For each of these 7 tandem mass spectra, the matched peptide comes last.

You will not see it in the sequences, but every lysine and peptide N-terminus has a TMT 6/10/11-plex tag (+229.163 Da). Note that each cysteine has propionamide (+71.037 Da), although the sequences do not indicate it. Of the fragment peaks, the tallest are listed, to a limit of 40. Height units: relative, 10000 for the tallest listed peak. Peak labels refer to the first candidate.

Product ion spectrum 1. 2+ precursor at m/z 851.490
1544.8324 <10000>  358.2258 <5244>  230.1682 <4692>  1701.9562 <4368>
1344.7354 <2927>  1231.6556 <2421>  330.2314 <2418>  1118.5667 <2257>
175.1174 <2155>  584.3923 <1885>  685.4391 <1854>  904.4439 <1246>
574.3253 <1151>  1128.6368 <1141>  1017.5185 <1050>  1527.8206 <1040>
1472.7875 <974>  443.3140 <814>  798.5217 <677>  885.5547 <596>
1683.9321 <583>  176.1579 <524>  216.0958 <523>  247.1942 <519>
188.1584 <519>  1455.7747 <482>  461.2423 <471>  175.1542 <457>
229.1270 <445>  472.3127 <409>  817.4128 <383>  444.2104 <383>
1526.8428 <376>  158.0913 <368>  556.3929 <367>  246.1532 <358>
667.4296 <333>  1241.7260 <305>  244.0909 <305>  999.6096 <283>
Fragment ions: 175.1174: y1, 246.1532: y2, 461.2423: y4, 574.3253: y5, 817.4128: y7, 904.4439: y8, 1017.5185: y9, 1118.5667: y10, 1231.6556: y11, 1344.7354: y12, 358.2258: b1, 584.3923: b3, 685.4391: b4, 798.5217: b5, 885.5547: b6, 1128.6368: b8, 1241.7260: b9, 158.0913: y1-NH3, 229.1270: y2-NH3, 444.2104: y8-NH3++, 667.4296: b4-H2O, 330.2314: a1, 443.3140: a2, 556.3929: a3, 1701.9562: parent, 216.0958: int(SQ), 244.0909: int(NE), 230.1682: tag ion
Candidates, best first:
1) QLLTLSNELSQAR | secure, 99%
Modifications: only the fixed ones | Explained intensity: 72% | Backbone bonds with an ion: 10 of 12 | Protein match: Ezrin (Ezr, P26040) | Protein positions: 530-542 | Order taken from the database: N7-E8, S10-Q11

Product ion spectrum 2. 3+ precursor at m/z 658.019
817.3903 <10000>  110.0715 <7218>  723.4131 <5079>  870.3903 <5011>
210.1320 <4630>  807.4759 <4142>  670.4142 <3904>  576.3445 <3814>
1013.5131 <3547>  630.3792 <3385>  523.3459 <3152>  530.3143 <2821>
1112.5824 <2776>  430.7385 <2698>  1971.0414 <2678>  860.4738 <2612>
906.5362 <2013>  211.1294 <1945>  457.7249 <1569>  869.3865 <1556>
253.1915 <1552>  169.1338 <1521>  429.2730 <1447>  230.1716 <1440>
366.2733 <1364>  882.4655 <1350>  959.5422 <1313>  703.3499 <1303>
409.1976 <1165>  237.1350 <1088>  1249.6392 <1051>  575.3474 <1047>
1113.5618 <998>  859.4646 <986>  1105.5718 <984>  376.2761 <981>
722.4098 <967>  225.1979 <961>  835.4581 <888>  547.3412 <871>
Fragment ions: 376.2761: y1, 547.3412: y3, 1112.5824: y8, 575.3474: b3, 860.4738: b5, 430.7385: b5++, 530.3143: y3-NH3, 230.1716: tag ion
Candidates, best first:
1) MLTERMFSAENGK | probable, 90%
Modifications: only the fixed ones | Explained intensity: 16% | Backbone bonds with an ion: 4 of 12 | Protein match: Transaldolase (Taldo1, Q93092) | Protein positions: 325-337 | Order taken from the database: M1-T3, E4-R5, M6-E10, N11-G12

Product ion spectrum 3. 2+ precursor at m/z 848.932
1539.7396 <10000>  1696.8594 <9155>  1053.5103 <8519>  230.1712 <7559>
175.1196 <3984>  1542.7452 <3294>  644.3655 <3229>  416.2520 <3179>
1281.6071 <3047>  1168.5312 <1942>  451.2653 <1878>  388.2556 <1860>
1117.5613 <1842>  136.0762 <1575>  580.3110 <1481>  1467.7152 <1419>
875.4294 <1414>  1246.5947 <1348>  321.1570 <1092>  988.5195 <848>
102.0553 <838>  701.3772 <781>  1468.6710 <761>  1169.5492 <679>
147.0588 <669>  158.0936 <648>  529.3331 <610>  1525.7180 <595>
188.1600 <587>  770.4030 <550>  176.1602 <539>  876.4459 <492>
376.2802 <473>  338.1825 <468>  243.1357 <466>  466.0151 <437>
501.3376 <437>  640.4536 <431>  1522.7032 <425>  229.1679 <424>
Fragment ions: 175.1196: y1, 338.1825: y2, 451.2653: y3, 580.3110: y4, 1053.5103: y8, 1168.5312: y9, 1281.6071: y10, 416.2520: b1, 529.3331: b2, 644.3655: b3, 701.3772: b4, 875.4294: b5, 988.5195: b6, 1117.5613: b7, 1246.5947: b8, 158.0936: y1-NH3, 321.1570: y2-NH3, 388.2556: a1, 501.3376: a2, 1696.8594: parent, 243.1357: int(LE), 102.0553: immonium E, 136.0762: immonium Y, 230.1712: tag ion
Candidates, best first:
1) WIDGCLEELYR | secure, 99%
Modifications: only the fixed ones | Explained intensity: 73% | Backbone bonds with an ion: 10 of 10 | Protein match: Protein phosphatase 1 regulatory subunit 14A (Ppp1r14a, Q91VC7) | Protein positions: 55-65 | Order taken from the database: none

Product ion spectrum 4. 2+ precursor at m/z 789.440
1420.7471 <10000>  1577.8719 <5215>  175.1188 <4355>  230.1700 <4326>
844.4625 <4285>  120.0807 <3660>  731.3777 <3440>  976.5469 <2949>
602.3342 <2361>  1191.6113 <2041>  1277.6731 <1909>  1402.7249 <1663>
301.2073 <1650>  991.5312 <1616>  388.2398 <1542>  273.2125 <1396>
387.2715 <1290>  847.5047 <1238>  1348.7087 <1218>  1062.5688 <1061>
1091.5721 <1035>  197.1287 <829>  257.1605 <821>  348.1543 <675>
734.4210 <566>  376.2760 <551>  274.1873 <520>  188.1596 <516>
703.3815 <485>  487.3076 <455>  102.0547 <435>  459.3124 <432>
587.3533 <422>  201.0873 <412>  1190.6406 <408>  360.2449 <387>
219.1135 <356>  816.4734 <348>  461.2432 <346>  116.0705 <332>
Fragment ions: 175.1188: y1, 274.1873: y2, 387.2715: y3, 587.3533: y5, 734.4210: y6, 847.5047: y7, 976.5469: y8, 1091.5721: y9, 1190.6406: y10, 1277.6731: y11, 301.2073: b1, 388.2398: b2, 487.3076: b3, 602.3342: b4, 731.3777: b5, 844.4625: b6, 991.5312: b7, 1062.5688: b8, 1191.6113: b9, 257.1605: y2-NH3, 273.2125: a1, 360.2449: a2, 459.3124: a3, 703.3815: a5, 1577.8719: parent, 201.0873: int(AE), 219.1135: int(FA), 348.1543: int(FAE), 461.2432: int(ELFA), 102.0547: immonium E, 120.0807: immonium F, 230.1700: tag ion
Candidates, best first:
1) ASVDELFAEIVR | secure, 99%
Modifications: only the fixed ones | Explained intensity: 77% | Backbone bonds with an ion: 11 of 11 | Protein match: Ras-related protein Rap-2b (Rap2b, P61226) | Protein positions: 151-162 | Order taken from the database: none

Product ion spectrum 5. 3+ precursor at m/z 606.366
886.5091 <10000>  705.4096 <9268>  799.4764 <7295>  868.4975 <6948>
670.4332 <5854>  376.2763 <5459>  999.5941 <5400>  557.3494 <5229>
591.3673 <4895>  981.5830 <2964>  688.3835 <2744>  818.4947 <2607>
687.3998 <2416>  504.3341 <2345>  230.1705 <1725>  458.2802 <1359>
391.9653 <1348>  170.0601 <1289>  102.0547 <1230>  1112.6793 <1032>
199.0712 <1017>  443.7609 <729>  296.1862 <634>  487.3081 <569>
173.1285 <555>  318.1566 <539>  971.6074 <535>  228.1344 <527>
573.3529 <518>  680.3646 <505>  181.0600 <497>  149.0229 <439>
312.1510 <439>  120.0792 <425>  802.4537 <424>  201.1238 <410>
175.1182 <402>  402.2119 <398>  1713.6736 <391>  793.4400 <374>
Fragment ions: 376.2763: y1, 504.3341: y2, 591.3673: y3, 296.1862: y3++, 705.4096: y4, 818.4947: y5, 458.2802: b2, 557.3494: b3, 670.4332: b4, 799.4764: b5, 886.5091: b6, 999.5941: b7, 1112.6793: b8, 487.3081: y2-NH3, 573.3529: y3-H2O, 687.3998: y4-H2O, 688.3835: y4-NH3, 868.4975: b6-H2O, 981.5830: b7-H2O, 173.1285: int(SL-CO), 201.1238: int(SL), 228.1344: int(LN), 102.0547: immonium E, 230.1705: tag ion
Candidates, best first:
1) LDVLESLLNSQK | secure, 99%
Modifications: only the fixed ones | Explained intensity: 89% | Backbone bonds with an ion: 10 of 11 | Protein match: Dystonin (Dst, Q91ZU6) | Protein positions: 4810-4821 | Order taken from the database: L1-D2

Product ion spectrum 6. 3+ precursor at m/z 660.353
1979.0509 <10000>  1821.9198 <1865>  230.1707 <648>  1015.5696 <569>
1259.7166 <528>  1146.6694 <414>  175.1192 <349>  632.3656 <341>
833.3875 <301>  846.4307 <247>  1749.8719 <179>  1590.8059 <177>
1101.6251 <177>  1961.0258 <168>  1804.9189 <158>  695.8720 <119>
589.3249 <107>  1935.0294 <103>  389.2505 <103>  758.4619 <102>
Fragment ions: 175.1192: y1, 389.2505: y3, 1146.6694: y8, 833.3875: b6, 695.8720: b9++, 1590.8059: b11, 846.4307: b12++, 1804.9189: b13, 1979.0509: parent, 230.1707: tag ion
Candidates, best first:
1) SSANEDEAKAETIR | probable, 90%
Modifications: only the fixed ones | Explained intensity: 75% | Backbone bonds with an ion: 5 of 13 | Protein match: Synapsin-2 (Syn2, Q64332) | Protein positions: 561-574 | Order taken from the database: S1-D6, E7-K9, A10-E11

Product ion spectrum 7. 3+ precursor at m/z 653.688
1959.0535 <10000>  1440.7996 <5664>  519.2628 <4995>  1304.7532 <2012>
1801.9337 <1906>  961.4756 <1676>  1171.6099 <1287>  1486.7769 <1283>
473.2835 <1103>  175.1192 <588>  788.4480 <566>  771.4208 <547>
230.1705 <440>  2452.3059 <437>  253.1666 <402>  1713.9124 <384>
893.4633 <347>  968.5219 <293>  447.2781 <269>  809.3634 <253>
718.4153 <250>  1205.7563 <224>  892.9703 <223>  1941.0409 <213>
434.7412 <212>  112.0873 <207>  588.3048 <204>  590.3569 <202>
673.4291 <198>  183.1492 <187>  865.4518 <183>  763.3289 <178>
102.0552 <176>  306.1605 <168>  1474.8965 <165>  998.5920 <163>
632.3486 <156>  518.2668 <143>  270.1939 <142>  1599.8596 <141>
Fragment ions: 175.1192: y1, 473.2835: y4, 961.4756: y8, 1171.6099: y10, 1440.7996: y12, 519.2628: b3, 632.3486: b4, 788.4480: b5, 998.5920: b7, 1486.7769: b11, 1599.8596: b12, 1713.9124: b13, 892.9703: b14++, 771.4208: b5-NH3, 434.7412: b6-NH3++, 1959.0535: parent, 270.1939: int(IR), 102.0552: immonium E, 112.0873: immonium R-NH3, 230.1705: tag ion
Candidates, best first:
1) SSDIRPLPFEDLNAR | secure, 99%
Modifications: only the fixed ones | Explained intensity: 78% | Backbone bonds with an ion: 8 of 14 | Protein match: Sprouty-related, EVH1 domain-containing protein 1 (Spred1, Q924S8) | Protein positions: 171-185 | Order taken from the database: S1-D3, P6-L7, P8-D11

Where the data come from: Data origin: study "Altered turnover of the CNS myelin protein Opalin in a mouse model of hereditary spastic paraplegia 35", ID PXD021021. The sample analysed here came from Mus musculus. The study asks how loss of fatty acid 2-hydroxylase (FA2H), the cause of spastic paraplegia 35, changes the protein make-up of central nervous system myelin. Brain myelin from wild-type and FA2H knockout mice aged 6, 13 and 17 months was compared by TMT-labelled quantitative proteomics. The protein sample was treated with trypsin for digestion. Note that the instrument was LTQ Orbitrap Velos. Where isotope peaks gave a fragment's charge, it was converted to its singly charged m/z.